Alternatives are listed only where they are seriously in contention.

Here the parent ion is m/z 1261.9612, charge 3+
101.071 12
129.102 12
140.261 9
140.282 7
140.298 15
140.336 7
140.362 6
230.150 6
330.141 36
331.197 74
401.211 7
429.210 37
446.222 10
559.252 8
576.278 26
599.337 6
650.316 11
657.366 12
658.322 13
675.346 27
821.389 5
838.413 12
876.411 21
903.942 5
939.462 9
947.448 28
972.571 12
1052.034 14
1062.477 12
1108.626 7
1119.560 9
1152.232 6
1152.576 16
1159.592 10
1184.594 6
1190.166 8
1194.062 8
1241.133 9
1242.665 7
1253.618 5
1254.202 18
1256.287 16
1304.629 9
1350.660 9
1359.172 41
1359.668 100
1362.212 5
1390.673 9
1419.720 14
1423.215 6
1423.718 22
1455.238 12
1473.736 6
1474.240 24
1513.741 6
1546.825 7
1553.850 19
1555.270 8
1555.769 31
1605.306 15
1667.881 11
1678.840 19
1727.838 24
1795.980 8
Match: SNQVFVYTKPGMDITPTVMKELNKDAPEGFDPSK
Est. probability: 90%
Modifications: none
Chemical formula: C168H263N41O54S2
Calculated mass: 3782.8535 Da
Error: +2.2 ppm
Share of listed intensity explained: 58%
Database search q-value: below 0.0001
Measured neutral mass: 3782.862 Da
Peak identities: 331.20 -> y3, 446.22 -> y4, 650.32 -> y6, 876.41 -> y8, 947.45 -> y9, 1062.48 -> y10, 1304.63 -> y12, 1052.03 -> y19(2+), 1359.17 -> y25(2+), 1423.22 -> y26(2+), 1473.74 -> y27(2+), 1555.27 -> y28(2+), 330.14 -> b3, 429.21 -> b4, 576.28 -> b5, 675.35 -> b6, 838.41 -> b7, 939.46 -> b8, 1119.56 -> b20(2+), 129.10 -> y1-H2O, 1350.66 -> y25-NH3(2+), 559.25 -> b5-NH3, 658.32 -> b6-NH3, 821.39 -> b7-NH3, 1256.29 -> prec-NH3(3+), 230.15 -> int. TK, 101.07 -> imm. Q, 1359.67 -> y25(2+) iso1

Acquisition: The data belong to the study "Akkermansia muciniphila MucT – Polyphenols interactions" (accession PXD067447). Derived from Akkermansia muciniphila ATCC BAA-835. Experimental condition: strain: MucT (ATCC BAA-835); material: cells; medium: basal medium; treatment: vehicle control; time: 12 h. The proteins were cleaved with trypsin. Fragmentation: HCD; instrument: Orbitrap Exploris 480.